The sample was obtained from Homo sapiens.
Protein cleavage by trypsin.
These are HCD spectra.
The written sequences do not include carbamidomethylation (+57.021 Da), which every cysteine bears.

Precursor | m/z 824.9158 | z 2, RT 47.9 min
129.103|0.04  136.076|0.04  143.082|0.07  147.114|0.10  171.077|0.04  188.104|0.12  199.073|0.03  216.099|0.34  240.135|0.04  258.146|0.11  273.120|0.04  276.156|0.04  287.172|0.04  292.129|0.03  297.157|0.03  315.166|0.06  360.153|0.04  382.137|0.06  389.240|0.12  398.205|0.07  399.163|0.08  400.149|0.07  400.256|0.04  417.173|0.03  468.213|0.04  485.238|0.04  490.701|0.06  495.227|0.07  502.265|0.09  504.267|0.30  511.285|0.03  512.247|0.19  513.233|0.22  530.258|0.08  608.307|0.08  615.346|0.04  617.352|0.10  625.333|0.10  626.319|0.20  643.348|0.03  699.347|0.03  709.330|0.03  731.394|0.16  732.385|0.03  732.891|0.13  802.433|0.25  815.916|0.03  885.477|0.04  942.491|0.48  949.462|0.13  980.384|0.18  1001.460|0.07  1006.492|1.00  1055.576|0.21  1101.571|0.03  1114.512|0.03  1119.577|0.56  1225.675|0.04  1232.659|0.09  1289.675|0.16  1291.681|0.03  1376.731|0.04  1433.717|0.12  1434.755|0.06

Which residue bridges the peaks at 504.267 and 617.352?
The spacing comes out at 113.085. That corresponds to leucine or isoleucine (L/I), residue mass 113.084.

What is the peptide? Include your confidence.
NTGSGLLGM[Oxidation]ANIDLEK (prob. 0.99)

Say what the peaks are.
147.114 -> y1, 276.156 -> y2, 389.240 -> y3, 504.267 -> y4, 617.352 -> y5, 731.394 -> y6, 802.433 -> y7, 949.462 -> y8, 1006.492 -> y9, 1119.577 -> y10, 1232.659 -> y11, 1289.675 -> y12, 216.099 -> b2, 273.120 -> b3, 360.153 -> b4, 417.173 -> b5, 530.258 -> b6, 643.348 -> b7, 129.103 -> y1-H2O, 258.146 -> y2-H2O, 942.491 -> y9-CH4SO, 1055.576 -> y10-CH4SO, 1101.571 -> y10-H2O, 1225.675 -> y12-CH4SO, 199.073 -> b2-NH3, 399.163 -> b5-H2O, 400.149 -> b5-NH3, 512.247 -> b6-H2O, 513.233 -> b6-NH3, 625.333 -> b7-H2O, 626.319 -> b7-NH3, 188.104 -> a2, 502.265 -> a6, 615.346 -> a7, 815.916 -> precursor-H2O²⁺, 315.166 -> int(GSGL)

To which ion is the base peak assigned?
The ion y9 accounts for m/z 1006.492: the last 9 residues (GMANIDLEK), charge 1+.

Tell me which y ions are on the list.
y1, y2, y3, y4, y5, y6, y7, y8, y9, y10, y11 and y12.

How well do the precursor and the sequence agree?
Referenced to the computed m/z of 824.9142, the error is +2.0 ppm.